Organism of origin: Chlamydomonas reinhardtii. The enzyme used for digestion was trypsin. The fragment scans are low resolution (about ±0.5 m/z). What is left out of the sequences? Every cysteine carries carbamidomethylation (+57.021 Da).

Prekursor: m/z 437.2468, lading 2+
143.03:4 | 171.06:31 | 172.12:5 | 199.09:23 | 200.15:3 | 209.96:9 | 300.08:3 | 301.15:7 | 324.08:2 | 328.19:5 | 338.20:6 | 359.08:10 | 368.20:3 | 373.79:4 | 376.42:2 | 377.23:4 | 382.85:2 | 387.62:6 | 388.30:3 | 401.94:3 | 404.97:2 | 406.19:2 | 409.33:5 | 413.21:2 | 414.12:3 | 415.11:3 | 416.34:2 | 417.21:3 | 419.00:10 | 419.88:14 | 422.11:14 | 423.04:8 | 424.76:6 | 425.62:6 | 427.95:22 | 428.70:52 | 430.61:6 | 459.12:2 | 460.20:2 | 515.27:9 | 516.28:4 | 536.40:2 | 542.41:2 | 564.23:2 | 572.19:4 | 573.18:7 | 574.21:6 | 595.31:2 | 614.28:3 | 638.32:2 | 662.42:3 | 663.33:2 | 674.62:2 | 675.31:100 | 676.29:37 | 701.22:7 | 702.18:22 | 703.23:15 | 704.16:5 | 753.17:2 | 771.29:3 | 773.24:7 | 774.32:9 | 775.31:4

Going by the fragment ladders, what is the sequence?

Neutral mass 872.479 Da (precursor m/z 437.2468, 2+).

Reading from the C-terminal end, the y series starts at water plus a proton (19.018):
y? 301.15: +282.13 = a stretch of undetermined residues
y? 515.27: +214.12 = possibly D + V, or L/I + T (order not shown)
y? 675.31: +160.04 = C(+57.02)
y? 774.32: +99.01 = V
Last y ion to MH+: 99.17 = V

b series read N-terminus first; origin at a proton (1.007):
b2 199.09: +198.08 = possibly P + T, or V + V (order not shown)
b3 359.08: +159.99 = C(+57.02)
b4 460.20: +101.12 = T
b5 573.18: +112.98 = L/I
How far from the last b ion to MH+ minus water? 282.30 = a stretch of undetermined residues

Reading, N- to C-terminus: VVCTL<gap 282.13> (unresolved stretches are given as masses). Each L may be isoleucine.

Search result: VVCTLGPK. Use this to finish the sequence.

Gap 282.13 -> GPK (282.169)
Its calculated mass is 872.479 Da, and the precursor gives 872.479.

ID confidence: firm
Fragment matches:
a2 171.06
b2 199.09
y3 301.15
b3 359.08
parent-H2O²⁺ 427.95
b4 460.20
y5 515.27
y5 M+1 516.28
b5 573.18
y6 675.31
y6 M+1 676.29
y7 774.32
y7 M+1 775.31